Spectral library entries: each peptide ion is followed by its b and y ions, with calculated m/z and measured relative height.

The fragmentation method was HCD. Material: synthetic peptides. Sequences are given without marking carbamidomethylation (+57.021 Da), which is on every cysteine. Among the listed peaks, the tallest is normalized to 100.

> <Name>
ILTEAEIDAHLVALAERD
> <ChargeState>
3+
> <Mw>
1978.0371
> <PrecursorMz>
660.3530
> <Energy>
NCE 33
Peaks
773.415 (100) y7
886.499 (88) y8
674.347 (73) y6
876.942 (70) y16(2+)
1209.622 (67) y11
1023.558 (65) y9
227.175 (62) b2
761.897 (50) y14(2+)
1094.595 (38) y10
490.226 (29) y4
603.310 (27) y5
661.857 (24) y12(2+)
1322.706 (24) y12
826.418 (22) y15(2+)
726.378 (19) y13(2+)
512.283 (17) y9(2+)
547.801 (16) y10(2+)
290.146 (13) y2
605.315 (13) y11(2+)
933.484 (12) y17(2+)
328.223 (10) b3
1451.749 (9) y13
1522.786 (8) y14
419.188 (8) y3
1093.552 (2) b10
END

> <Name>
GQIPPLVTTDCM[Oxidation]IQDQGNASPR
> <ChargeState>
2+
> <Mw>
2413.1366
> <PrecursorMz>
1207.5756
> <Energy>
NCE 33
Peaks
186.087 (100) b2
729.364 (75) y7
972.449 (34) y9
272.172 (30) y2
844.391 (24) y8
601.305 (20) y6
359.204 (19) y3
1085.533 (19) y10
705.429 (18) b7
175.119 (17) y1
299.171 (15) b3
430.241 (13) y4
1232.569 (10) y11
1115.036 (8) y20(2+)
606.361 (8) b6
544.284 (6) y5
396.224 (5) b4
END

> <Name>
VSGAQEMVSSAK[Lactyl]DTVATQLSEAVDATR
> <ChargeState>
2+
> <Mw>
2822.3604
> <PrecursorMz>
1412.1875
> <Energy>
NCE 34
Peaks
347.204 (100) y3
1261.638 (87) y12
175.119 (55) y1
848.411 (51) y8
1190.601 (40) y11
632.336 (39) y6
1576.781 (38) y15
462.231 (37) y4
1461.754 (31) y14
961.495 (30) y9
1089.553 (28) y10
703.308 (28) b7
1360.707 (25) y13
761.379 (20) y7
1776.897 (18) y16
572.267 (17) b6
315.166 (16) b4
1934.967 (14) y18
276.167 (12) y2
1847.935 (11) y17
187.108 (11) b2
443.225 (10) b5
561.299 (9) y5
802.376 (7) b8
END

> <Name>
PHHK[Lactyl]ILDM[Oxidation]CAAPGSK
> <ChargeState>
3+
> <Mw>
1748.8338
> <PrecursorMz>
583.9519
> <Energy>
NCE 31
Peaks
388.219 (100) y4
343.193 (65) b5(2+)
147.113 (62) y1
457.248 (48) b7(2+)
530.293 (46) y6
459.256 (40) y5
685.378 (36) b5
572.294 (35) b4
235.119 (30) b2
758.855 (29) b13(2+)
798.462 (23) b6
286.651 (18) b4(2+)
399.735 (15) b6(2+)
372.178 (14) b3
291.166 (9) y3
530.766 (9) b8(2+)
913.489 (8) b7
194.613 (7) y4(2+)
234.145 (6) y2
730.345 (3) b12(2+)
1060.524 (3) b8
646.300 (2) b10(2+)
END

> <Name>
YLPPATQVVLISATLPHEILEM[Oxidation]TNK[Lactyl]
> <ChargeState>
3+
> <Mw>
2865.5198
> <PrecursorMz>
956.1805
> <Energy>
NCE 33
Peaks
1299.625 (100) y10
650.316 (79) y10(2+)
277.155 (34) b2
1065.513 (30) y8
710.303 (23) y5
823.387 (22) y6
601.790 (19) y9(2+)
1202.572 (18) y9
1671.826 (17) y14
END

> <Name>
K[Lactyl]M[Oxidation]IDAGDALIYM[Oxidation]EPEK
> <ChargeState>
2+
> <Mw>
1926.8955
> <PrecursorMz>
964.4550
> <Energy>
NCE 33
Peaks
348.159 (100) b2
373.208 (69) y3
812.349 (51) y6
649.286 (32) y5
1281.603 (27) y11
1580.751 (25) y14
1352.640 (24) y12
147.113 (22) y1
576.270 (21) b4
461.243 (21) b3
1038.518 (21) y8
925.434 (19) y7
502.242 (16) b9(2+)
502.251 (16) y4
1467.667 (13) y13
1109.555 (12) y9
END

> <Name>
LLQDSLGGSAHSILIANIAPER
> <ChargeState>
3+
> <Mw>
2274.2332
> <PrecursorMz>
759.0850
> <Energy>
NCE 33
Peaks
770.416 (100) y7
996.584 (85) y9
1196.700 (69) y11
883.500 (68) y8
472.251 (66) y4
961.010 (55) y19(2+)
401.214 (55) y3
699.378 (53) y6
903.497 (45) y18(2+)
803.439 (42) y16(2+)
227.175 (42) b2
1109.668 (36) y10
1025.040 (35) y20(2+)
1333.759 (30) y12
859.981 (24) y17(2+)
175.119 (22) y1
585.336 (22) y5
667.383 (16) y12(2+)
355.234 (14) b3
1166.580 (12) b12
1279.664 (12) b13
1081.582 (11) y21(2+)
1404.796 (10) y13
1605.871 (9) y16
583.794 (8) b12(2+)
774.928 (8) y15(2+)
1392.748 (7) b14
470.261 (5) b4
557.293 (5) b5
640.336 (4) b13(2+)
696.878 (3) b14(2+)
1548.849 (3) y15
1491.828 (3) y14
1079.548 (3) b11
304.162 (3) y2
702.902 (2) y13(2+)
1505.832 (2) b15
746.418 (2) y14(2+)
END

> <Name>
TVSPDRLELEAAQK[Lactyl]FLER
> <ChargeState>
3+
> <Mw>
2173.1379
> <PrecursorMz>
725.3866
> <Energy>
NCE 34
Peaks
987.518 (100) y16(2+)
201.123 (37) b2
175.119 (26) y1
564.314 (25) y4
892.489 (24) y6
764.430 (24) y5
944.002 (22) y15(2+)
963.526 (17) y7
1034.563 (13) y8
898.463 (10) b8
304.162 (9) y2
837.962 (8) y13(2+)
1140.589 (8) b10
417.246 (8) y3
1163.605 (6) y9
1211.627 (6) b11
288.155 (6) b3
1282.664 (5) b12
1037.052 (4) y17(2+)
1276.690 (4) y10
1410.722 (4) b13
895.476 (2) y14(2+)
656.336 (2) b6
382.719 (2) y5(2+)
END

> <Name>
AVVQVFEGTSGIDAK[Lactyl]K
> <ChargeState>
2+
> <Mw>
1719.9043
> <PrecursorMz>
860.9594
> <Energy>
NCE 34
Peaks
1224.611 (100) y11
948.500 (65) y9
171.113 (60) b2
347.229 (53) y2
1077.542 (46) y10
1323.679 (43) y12
398.240 (40) b4
1075.542 (37) b11
533.293 (36) y4
270.181 (31) b3
147.113 (29) y1
418.266 (27) y3
703.398 (26) y6
790.430 (24) y7
497.308 (13) b5
891.478 (9) y8
1451.738 (8) y13
646.377 (7) y5
END

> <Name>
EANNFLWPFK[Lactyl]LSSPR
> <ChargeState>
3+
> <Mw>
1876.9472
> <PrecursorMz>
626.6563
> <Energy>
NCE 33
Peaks
1003.557 (100) y8
559.320 (76) y5
759.436 (58) y6
446.236 (55) y4
502.282 (42) y8(2+)
906.504 (39) y7
359.204 (15) y3
576.241 (12) b5
272.172 (11) y2
175.119 (9) y1
1189.636 (8) y9
689.325 (8) b6
875.405 (8) b7
315.130 (6) b3
595.322 (4) y9(2+)
453.756 (4) y7(2+)
429.173 (4) b4
380.222 (3) y6(2+)
201.087 (2) b2
280.164 (2) y5(2+)
1302.720 (1) y10
END

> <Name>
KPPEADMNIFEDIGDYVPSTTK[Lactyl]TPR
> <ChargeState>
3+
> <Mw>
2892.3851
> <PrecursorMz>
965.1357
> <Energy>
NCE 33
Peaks
959.516 (100) y8
996.482 (15) b9
480.261 (12) y8(2+)
1387.620 (10) b12
1058.584 (9) y9
1393.696 (8) y12
272.172 (8) y2
883.398 (7) b8
862.463 (6) y7
775.431 (6) y6
1221.647 (5) y10
175.119 (5) y1
1143.550 (5) b10
674.383 (4) y5
1272.593 (4) b11
694.314 (4) b12(2+)
1336.674 (3) y11
1672.752 (2) b15
638.314 (2) b6
373.219 (2) y3
573.336 (2) y4
769.355 (2) b7
1500.704 (1) b13
226.155 (1) b2
498.745 (1) b9(2+)
572.279 (1) b10(2+)
1016.472 (1) b18(2+)
452.250 (1) b4
636.800 (1) b11(2+)
442.203 (1) b8(2+)
836.880 (1) b15(2+)
529.796 (1) y9(2+)
END